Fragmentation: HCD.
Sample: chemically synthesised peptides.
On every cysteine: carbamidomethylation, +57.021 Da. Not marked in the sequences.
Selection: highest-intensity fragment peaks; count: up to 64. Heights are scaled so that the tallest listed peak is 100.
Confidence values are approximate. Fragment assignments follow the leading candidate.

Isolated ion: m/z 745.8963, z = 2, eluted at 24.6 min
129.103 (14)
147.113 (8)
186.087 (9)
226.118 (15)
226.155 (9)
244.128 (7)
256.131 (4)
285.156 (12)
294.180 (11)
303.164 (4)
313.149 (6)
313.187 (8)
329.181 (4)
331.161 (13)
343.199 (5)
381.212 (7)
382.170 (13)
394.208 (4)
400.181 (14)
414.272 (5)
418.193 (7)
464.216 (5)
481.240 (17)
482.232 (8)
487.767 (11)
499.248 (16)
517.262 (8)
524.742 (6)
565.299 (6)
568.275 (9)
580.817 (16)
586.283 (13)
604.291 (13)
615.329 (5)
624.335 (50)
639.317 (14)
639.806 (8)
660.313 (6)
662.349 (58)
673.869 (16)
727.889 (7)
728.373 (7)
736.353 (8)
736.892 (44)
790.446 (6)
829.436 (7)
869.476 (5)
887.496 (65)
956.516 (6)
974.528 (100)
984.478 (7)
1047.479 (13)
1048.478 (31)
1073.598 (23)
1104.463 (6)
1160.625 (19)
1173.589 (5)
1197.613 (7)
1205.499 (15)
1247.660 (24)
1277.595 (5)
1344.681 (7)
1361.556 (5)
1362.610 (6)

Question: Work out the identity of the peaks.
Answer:
ion	m/z
y1	147.113
y2	294.180
y3	381.212
y5	565.299
y6	662.349
y7	790.446
y8	887.496
y9	974.528
y9++	487.767
y10	1073.598
y11	1160.625
y11++	580.817
y12	1247.660
y12++	624.335
y13++	673.869
b3	244.128
b4	331.161
b5	418.193
b6	517.262
b7	604.291
b9	829.436
b13	1197.613
b14	1344.681
y1-H2O	129.103
y9-H2O	956.516
y12-H2O++	615.329
b3-H2O	226.118
b4-H2O	313.149
b5-H2O	400.181
b6-H2O	499.248
b7-H2O	586.283
a4	303.164
parent-H2O++	736.892
internal-PK	226.155
internal-SPK	313.187

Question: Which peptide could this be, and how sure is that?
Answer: GSVSSVSPKPPSSFK - 0.99

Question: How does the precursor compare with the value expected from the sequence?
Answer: The calculated m/z equals 745.8961; accordingly, the error equals +0.3 ppm.

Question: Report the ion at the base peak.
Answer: At m/z 974.528: y9, corresponding to the last 9 residues (SPKPPSSFK), charge 1+.

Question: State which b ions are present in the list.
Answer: b3, b4, b5, b6, b7, b9, b13 and b14.